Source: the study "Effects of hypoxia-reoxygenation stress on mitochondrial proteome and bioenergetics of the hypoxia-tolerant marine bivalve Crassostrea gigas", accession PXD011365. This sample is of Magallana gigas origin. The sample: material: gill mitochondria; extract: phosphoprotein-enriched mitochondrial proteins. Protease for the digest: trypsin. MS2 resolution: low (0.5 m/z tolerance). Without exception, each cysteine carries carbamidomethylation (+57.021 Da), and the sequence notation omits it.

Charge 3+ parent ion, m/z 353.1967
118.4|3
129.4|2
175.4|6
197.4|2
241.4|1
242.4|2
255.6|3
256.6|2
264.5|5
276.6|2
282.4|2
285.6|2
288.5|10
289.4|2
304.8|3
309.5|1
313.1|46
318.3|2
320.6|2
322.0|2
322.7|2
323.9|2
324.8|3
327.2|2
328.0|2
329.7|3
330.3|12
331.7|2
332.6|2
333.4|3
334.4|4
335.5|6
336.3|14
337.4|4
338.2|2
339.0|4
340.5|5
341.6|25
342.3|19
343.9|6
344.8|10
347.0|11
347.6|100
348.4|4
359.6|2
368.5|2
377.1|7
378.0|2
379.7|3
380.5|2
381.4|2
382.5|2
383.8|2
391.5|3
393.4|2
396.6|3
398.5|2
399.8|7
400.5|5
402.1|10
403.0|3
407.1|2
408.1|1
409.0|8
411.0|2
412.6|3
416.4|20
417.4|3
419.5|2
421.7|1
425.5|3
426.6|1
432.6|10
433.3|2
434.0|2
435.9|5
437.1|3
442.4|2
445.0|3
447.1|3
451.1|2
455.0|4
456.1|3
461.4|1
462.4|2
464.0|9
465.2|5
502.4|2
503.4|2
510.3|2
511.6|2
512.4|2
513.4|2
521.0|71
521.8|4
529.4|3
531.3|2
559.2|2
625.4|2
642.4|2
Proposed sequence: QLREDQIR [confident, 98%]
Elemental formula: C43H76N16O15; Monoisotopic mass: 1056.5676 Da; Mass error: +0.6 ppm; Intensity explained: 31%; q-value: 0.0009; Observed mass: 1056.568 Da
Annotated peaks: y1 at 175.4, y2 at 288.5, b5-H2O²⁺ at 313.1, p-H2O³⁺ at 347.6, y3 at 416.4, y3 13C at 417.4